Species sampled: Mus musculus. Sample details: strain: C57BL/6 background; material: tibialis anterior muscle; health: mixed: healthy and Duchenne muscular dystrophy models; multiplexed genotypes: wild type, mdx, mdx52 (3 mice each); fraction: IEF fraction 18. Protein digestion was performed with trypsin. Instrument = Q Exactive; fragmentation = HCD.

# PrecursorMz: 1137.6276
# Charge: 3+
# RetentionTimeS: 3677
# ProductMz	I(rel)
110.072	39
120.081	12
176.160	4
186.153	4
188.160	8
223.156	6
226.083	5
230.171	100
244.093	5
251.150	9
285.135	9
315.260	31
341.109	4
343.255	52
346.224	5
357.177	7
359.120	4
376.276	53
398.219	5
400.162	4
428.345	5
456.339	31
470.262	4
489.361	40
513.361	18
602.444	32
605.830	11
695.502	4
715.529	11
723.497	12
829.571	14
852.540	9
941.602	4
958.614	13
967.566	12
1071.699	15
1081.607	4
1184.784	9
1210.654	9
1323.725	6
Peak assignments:
y1	376.276
y2	489.361
y3	602.444
y4	715.529
y5	829.571
y6	958.614
y7	1071.699
y8	1184.784
b1	343.255
b2	456.339
b3	513.361
b5	723.497
b6	852.540
b7	967.566
b8	1081.607
b9	1210.654
b10	1323.725
a1	315.260
a2	428.345
a5	695.502
int. HL-CO	223.156
int. NE-H2O	226.083
int. NE	244.093
int. HL	251.150
int. FH	285.135
int. EDN-H2O	341.109
int. NEL	357.177
int. EDN	359.120
int. FHL	398.219
int. DFH	400.162
int. LLEN	470.262
H immonium	110.072
F immonium	120.081
tag ion	230.171
Best hit: [+229.1629]-IIGPLEDNELFNQDDFHLLENIILK[+229.1629]
Posterior probability: 99%
Mods: a TMT 6/10/11-plex tag on the N-terminus and a TMT 6/10/11-plex tag on K25; Precursor mass error: +2.1 ppm; Bonds covered: 17 of 24; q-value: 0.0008; Protein match: UDP-glucose:glycoprotein glucosyltransferase 1 (Uggt1, Q6P5E4); Protein positions: 899-923; Species: Mus musculus; Precursor neutral mass: 3409.861 Da; Order not shown by the fragments: P4-L5, F11-H17